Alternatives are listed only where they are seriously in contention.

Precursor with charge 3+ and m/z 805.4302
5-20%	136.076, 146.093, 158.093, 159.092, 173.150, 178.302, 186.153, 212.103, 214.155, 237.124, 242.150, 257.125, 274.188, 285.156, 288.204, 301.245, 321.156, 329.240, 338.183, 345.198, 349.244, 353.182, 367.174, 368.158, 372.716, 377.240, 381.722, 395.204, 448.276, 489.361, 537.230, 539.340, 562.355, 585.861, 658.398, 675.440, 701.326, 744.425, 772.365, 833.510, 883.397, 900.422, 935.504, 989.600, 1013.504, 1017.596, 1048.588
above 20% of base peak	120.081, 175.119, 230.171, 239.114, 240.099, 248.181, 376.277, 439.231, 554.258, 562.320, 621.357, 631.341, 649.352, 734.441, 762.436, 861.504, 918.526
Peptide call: [+229.1629]-FANSLVGVQQQLQAFN[+0.9840]TYR
Match confidence: very strong
Molecular formula: C106[13C]4H169N28[15N]O32
Monoisotopic mass: 2413.2593 Da
Precursor mass error: +3.9 ppm
Bond coverage: 16 of 18
Protein's organism: Mus musculus
Measured neutral mass: 2413.269 Da
Order taken from the database: none
Peaks accounted for: b4 649.352, intact tag 230.171, y3 439.231, b5 762.436, b7 918.526, y1 175.119, b6 861.504, y4 554.258, imm F 120.081, b3 562.320, a5 734.441, b4-H2O 631.341, a4 621.357, b1 377.240, y7 900.422, imm Y 136.076, y8 1013.504, y6 772.365, b2 448.276, y5 701.326, b8 1017.596, y2 338.183, b5-H2O 744.425, internal QQ 257.125, internal QL 242.150, y7-NH3 883.397, a1 349.244, internal GVQ 285.156, y4-NH3 537.230, y2-NH3 321.156, a6 833.510, y1-NH3 158.093, a8 989.600, internal QL-CO 214.155

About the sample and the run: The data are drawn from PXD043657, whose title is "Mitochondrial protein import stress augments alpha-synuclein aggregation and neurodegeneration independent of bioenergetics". Material from Mus musculus was analysed. Conditions of this sample: material: spinal cord, Triton X-100 insoluble fraction; extract: 0.5% Triton X-100 insoluble fraction. Digestion protease: trypsin. Spectra from Orbitrap Fusion Lumos.